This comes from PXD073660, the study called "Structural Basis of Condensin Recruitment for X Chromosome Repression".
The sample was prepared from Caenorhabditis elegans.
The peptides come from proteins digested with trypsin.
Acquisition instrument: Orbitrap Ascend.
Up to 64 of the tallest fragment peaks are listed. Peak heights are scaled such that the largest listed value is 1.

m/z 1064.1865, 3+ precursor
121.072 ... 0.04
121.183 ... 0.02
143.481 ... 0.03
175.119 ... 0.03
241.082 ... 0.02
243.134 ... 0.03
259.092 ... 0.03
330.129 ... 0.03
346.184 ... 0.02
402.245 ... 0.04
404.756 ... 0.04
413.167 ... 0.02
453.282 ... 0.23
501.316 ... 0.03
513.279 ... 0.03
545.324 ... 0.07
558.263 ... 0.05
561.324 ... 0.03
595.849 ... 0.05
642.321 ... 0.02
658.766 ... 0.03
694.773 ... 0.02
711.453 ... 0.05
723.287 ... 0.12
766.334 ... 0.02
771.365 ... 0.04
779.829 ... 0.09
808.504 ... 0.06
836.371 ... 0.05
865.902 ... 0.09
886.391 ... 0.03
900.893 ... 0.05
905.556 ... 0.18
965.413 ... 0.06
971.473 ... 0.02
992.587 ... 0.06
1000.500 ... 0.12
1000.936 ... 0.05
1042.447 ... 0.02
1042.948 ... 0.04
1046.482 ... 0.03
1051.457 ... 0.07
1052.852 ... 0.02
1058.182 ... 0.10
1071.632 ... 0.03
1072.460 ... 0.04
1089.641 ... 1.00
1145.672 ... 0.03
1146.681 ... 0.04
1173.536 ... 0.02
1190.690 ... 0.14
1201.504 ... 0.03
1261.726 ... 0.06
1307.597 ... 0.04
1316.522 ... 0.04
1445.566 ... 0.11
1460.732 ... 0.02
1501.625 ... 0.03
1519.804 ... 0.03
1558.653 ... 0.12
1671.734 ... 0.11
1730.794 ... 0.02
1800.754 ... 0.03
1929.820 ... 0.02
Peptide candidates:
  RQVEEEDE(+57.02)EDELIEEATPSPPPIVVQR (confidence 0.65)
  RQVEEEDEE(+57.02)DELIEEATPSPPPIVVQR (confidence 0.05)
  other (confidence 0.30)
Measured neutral mass: 3189.538 Da
Labelled peaks for the leading candidate: 1089.641 (y_10), 453.282 (y_8++), 905.556 (y_8), 1190.690 (y_11), 1558.653 (b_12), 723.287 (b_11++), 1671.734 (b_13), 1445.566 (b_11), 1058.182 (precursor-H2O+++), 779.829 (b_12++), 1051.457 (b_17++), 545.324 (y_10++), 992.587 (y_9), 965.413 (b_15++), 1261.726 (y_12), 808.504 (y_7), 836.371 (b_13++), 900.893 (b_14++), 1000.936 (b_16++), 711.453 (y_6), 595.849 (y_11++), 404.756 (y_7++), 1316.522 (b_10), 402.245 (y_3), 1072.460 (b_8), 771.365 (b_6), 1042.948 (b_17-NH3++), 175.119 (y_1), 259.092 (int. EE), 1201.504 (b_9), 330.129 (int. EEA), 1519.804 (y_14), 513.279 (b_4), 243.134 (int. EL), 658.766 (b_10++), 886.391 (b_7), 501.316 (y_4), 1071.632 (y_10-H2O), 1042.447 (b_17-H2O++), 642.321 (b_5), 241.082 (int. EE-H2O), 1929.820 (b_15)